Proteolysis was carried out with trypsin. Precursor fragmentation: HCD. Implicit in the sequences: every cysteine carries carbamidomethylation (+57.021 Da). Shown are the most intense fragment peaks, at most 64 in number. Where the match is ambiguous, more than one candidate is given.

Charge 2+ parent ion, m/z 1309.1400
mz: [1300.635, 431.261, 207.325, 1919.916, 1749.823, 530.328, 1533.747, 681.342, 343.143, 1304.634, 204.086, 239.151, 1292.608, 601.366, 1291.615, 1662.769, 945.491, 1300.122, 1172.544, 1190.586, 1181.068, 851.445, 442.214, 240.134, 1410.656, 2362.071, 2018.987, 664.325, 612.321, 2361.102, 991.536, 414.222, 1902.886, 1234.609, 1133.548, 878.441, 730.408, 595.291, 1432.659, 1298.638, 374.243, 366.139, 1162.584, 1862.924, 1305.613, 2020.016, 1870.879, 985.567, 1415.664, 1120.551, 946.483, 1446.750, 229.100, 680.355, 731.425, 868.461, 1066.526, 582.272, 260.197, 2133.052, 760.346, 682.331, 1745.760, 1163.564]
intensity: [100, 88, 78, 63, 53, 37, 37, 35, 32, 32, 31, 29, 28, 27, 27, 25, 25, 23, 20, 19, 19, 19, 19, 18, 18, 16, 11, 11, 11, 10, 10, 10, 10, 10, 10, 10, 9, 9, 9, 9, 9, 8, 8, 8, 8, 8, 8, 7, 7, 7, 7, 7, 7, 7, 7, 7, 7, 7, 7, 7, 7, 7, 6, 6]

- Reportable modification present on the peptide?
  The answer is no.

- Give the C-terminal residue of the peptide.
  Lysine (K)

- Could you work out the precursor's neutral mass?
  2616.265 Da, obtained as 2 × (m/z − 1.00728).

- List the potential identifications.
  QKPMNVGLSETQNGGMSQEAVGNIK
Estimated confidence: 0.99

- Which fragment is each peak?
  260.197: y2, 374.243: y3, 431.261: y4, 530.328: y5, 601.366: y6, 730.408: y7, 945.491: y9, 1133.548: y11, 1190.586: y12, 1304.634: y13, 1432.659: y14, 1533.747: y15, 1662.769: y16, 1749.823: y17, 1862.924: y18, 1919.916: y19, 2018.987: y20, 2133.052: y21, 2361.102: y23, 1181.068: y23²⁺, 868.461: b8, 1415.664: y14-NH3, 1902.886: y19-NH3, 1172.544: y23-NH3²⁺, 239.151: b2-H2O, 240.134: b2-NH3, 582.272: b5-NH3, 680.355: b6-H2O, 681.342: b6-NH3, 851.445: b8-NH3, 1066.526: b10-H2O, 1410.656: b13-NH3, 1870.879: b18-NH3, 1300.122: precursor-H2O²⁺, 1300.635: precursor-NH3²⁺, 229.100: PM internal, 343.143: PMN internal, 442.214: PMNV internal, 612.321: PMNVGL internal

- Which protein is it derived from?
  ATP-dependent RNA helicase DDX18 (DDX18, Q9NVP1), residues 58 to 82.